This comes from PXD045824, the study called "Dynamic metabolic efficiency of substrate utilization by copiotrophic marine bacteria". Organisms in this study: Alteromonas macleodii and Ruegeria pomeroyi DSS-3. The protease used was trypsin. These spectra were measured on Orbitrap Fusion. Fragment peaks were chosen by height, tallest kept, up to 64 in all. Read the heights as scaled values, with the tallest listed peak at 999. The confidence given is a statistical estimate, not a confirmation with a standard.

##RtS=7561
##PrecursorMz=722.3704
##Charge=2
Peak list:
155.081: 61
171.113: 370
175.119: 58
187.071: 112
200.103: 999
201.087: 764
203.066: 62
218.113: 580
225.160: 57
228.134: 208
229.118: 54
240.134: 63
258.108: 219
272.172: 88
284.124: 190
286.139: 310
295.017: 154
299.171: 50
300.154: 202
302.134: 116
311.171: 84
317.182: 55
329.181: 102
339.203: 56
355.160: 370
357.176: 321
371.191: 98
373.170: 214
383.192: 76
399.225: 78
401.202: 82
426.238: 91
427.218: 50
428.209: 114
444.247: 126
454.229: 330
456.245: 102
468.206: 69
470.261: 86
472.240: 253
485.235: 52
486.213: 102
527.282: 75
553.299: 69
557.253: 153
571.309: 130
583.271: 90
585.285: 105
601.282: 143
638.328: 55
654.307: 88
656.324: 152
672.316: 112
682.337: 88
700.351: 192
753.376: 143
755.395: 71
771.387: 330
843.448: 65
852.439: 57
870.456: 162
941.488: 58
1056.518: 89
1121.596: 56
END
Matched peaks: 171.11 b2, 187.07 int. AD, 200.10 y2-18, 201.09 y2-17, 203.07 int. DS, 218.11 y2, 228.13 int. VQ, 229.12 int. VE, 258.11 int. ADA, 284.12 int. VDS-18, 286.14 b3, 299.17 y3-18, 300.15 y3-17, 302.13 int. VDS, 317.18 y3, 355.16 b4-18, 357.18 int. AVAD, 371.19 y4-17, 373.17 b4, 399.23 int. VVEA, 401.20 int. VDSV, 444.25 a5, 454.23 b5-18, 472.24 b5, 485.24 y5-18, 553.30 b6-18, 557.25 y6-17, 571.31 b6, 656.32 y7-17, 682.34 b7-18, 700.35 b7, 753.38 b8-18, 771.39 b8, 852.44 b9-18, 870.46 b9, 941.49 b10, 1056.52 b11
Proposed peptides:
1. AVDSVVEAVADAVQA	99%
PTMs: none
Precursor mass error: +0.7 ppm
Explained intensity: 78%
Bonds covered: 12 of 14
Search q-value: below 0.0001
Source protein: Phosphoglucosamine mutase (glmM, Q5LTP9)
Location: 434-448
Protein's organism: Ruegeria pomeroyi
Neutral mass: 1442.726 Da
Order not fixed by the main ion series: A1-V2, Q14-A15